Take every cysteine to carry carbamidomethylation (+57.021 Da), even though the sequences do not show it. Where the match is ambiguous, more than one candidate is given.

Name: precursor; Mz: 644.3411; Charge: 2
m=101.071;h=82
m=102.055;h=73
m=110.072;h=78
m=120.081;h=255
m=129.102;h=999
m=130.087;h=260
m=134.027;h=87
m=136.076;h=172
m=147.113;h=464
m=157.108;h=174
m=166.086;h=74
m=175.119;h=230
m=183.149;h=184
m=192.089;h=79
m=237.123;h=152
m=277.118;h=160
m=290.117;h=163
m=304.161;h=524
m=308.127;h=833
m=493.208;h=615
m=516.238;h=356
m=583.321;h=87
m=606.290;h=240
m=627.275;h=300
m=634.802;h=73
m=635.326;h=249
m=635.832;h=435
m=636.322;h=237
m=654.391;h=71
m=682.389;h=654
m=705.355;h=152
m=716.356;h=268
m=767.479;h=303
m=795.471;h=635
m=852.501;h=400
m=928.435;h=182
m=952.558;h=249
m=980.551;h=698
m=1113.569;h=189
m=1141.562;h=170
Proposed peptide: RPSEIVIGQ[Deamidated]CK (98%)
Modified residues: deamidation on Q9
Chemical formula: C54H94N16O18S
Precursor error: +1.8 ppm
Matched intensity: 51%
Bonds covered: 5 of 10
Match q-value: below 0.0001
Source protein: Histidine-rich glycoprotein (HRG, P04196)
Position in protein: 96-106
Taxon: Homo sapiens
Labelled peaks: 147.113 y1; 493.208 y4; 606.290 y5; 705.355 y6; 583.321 b5; 682.389 b6; 795.471 b7; 852.501 b8; 1141.562 b10; 129.102 y1-H2O; 130.087 y1-NH3; 290.117 y2-NH3; 1113.569 y10-H2O; 654.391 a6; 767.479 a7; 635.832 precursor-NH3(2+); 102.055 Imm-E

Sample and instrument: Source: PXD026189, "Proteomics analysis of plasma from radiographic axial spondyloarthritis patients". The sample analysed here came from Homo sapiens. Recorded for this sample: material: depleted plasma; treatment: adalimumab; clinical group: axial spondyloarthritis, non-responder. Protease used: trypsin. The measurements were made on Q Exactive HF.